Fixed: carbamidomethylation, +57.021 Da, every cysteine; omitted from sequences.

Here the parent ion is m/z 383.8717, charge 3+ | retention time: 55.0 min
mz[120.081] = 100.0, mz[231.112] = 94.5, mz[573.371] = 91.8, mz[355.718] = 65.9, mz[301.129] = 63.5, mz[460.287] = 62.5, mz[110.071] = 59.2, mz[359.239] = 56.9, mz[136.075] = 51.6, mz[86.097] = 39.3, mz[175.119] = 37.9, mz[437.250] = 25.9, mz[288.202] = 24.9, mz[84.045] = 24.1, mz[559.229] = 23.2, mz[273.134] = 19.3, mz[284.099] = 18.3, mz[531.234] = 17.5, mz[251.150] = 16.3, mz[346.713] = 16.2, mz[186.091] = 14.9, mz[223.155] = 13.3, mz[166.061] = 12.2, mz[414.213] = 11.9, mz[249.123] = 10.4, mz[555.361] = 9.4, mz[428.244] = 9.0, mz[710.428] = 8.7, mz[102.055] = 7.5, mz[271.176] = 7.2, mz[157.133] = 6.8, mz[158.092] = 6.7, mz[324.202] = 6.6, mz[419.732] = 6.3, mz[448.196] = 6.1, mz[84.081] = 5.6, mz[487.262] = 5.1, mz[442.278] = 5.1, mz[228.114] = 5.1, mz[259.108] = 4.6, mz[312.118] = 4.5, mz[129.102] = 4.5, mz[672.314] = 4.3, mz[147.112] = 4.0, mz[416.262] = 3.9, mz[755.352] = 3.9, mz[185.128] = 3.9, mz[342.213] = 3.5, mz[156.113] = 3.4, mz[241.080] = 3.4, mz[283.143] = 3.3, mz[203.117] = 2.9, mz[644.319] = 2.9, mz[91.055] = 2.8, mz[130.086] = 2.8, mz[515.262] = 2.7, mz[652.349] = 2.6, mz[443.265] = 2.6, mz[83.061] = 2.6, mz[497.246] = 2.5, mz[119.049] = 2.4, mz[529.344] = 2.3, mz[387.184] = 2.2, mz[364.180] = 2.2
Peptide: EFYHLTAIR (prob. 0.99)
Mods: none | Monoisotopic mass: 1148.5978 Da | Share of listed intensity explained: 79% | Backbone bonds with an ion: 7 of 8 | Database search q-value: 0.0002 | Organism: Segatella baroniae | Order not shown by the fragments: E1-F2
Peak labels: F immonium 120.081; y5+ 573.371; y6++ 355.718; YH internal 301.129; y4+ 460.287; H immonium 110.071; y3+ 359.239; Y immonium 136.075; L/I immonium 86.097; y1+ 175.119; y7++ 437.250; y2+ 288.202; E-H2O immonium 84.045; b4-H2O+ 559.229; YH-CO internal 273.134; HL internal 251.150; y6-H2O++ 346.713; HL-CO internal 223.155; YHL internal 414.213; a2+ 249.123; y5-H2O+ 555.361; y7-H2O++ 428.244; y6+ 710.428; a1+ 102.055; y2-NH3+ 271.176; AI-CO internal 157.133; y1-NH3+ 158.092; FYH internal 448.196; y4-H2O+ 442.278; b2-H2O+ 259.108; b5-H2O+ 672.314; AI internal 185.128; y3-NH3+ 342.213; YHLT internal 515.262; y4-NH3+ 443.265; b6-H2O++ 387.184

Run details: The sample derives from Segatella baroniae B14. Protein extraction, SDS-PAGE, in-gel tryptic digest, STAGE tips; nano-LC (C18, 110 min gradient) on Q Exactive HF-X, label-free quantification with MaxQuant. The sample: strain: B14; material: cells; medium: M2-B. The digestion used trypsin. Fragmentation was done with HCD.